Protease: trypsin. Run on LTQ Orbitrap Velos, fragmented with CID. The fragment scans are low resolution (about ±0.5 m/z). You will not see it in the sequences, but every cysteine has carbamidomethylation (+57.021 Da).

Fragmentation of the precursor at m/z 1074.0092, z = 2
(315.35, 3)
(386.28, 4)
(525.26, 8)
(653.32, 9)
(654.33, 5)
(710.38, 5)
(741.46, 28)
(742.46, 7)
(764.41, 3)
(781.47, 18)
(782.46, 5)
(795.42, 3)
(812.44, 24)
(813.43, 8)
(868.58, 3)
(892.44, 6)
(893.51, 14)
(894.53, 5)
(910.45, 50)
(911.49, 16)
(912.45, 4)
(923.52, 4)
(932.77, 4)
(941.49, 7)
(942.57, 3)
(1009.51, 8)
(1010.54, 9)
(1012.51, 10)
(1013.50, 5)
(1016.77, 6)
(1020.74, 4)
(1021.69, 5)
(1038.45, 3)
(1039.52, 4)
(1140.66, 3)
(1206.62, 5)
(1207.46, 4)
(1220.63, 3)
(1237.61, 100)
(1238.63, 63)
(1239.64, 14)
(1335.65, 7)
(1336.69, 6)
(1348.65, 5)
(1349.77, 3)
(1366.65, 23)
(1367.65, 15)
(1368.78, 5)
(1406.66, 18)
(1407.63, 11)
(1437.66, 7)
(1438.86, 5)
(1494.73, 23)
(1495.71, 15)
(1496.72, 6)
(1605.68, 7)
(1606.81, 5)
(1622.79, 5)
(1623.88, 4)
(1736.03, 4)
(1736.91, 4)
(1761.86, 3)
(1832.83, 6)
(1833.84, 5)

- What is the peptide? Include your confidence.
    DPAQLQGAEPQAEAPEEAPAK (0.99)

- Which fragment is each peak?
  y3: 315.35
y4: 386.28
y7: 741.46
y8: 812.44
y9: 941.49
y10: 1012.51
y11: 1140.66
y12: 1237.61
y13: 1366.65
y14: 1437.66
y15: 1494.73
y16: 1622.79
y17++: 868.58
y20++: 1016.77
b5: 525.26
b6: 653.32
b7: 710.38
b8: 781.47
b9: 910.45
b12: 1206.62
b13: 1335.65
b14: 1406.66
b17: 1761.86
b18: 1832.83
y8-NH3: 795.42
y12-NH3: 1220.63
y13-H2O: 1348.65
y16-NH3: 1605.68
b8-NH3: 764.41
b9-H2O: 892.44
b9-NH3: 893.51
b6 13C: 654.33
y7 13C: 742.46
b8 13C: 782.46
y8 13C: 813.43
b9-NH3 13C: 894.53
b9 13C: 911.49
y9 13C: 942.57
y10 13C: 1013.50
b12 13C: 1207.46
y12 13C: 1238.63
b13 13C: 1336.69
y13-H2O 13C: 1349.77
y13 13C: 1367.65
b14 13C: 1407.63
y15 13C: 1495.71
y16-NH3 13C: 1606.81
y16 13C: 1623.88
b18 13C: 1833.84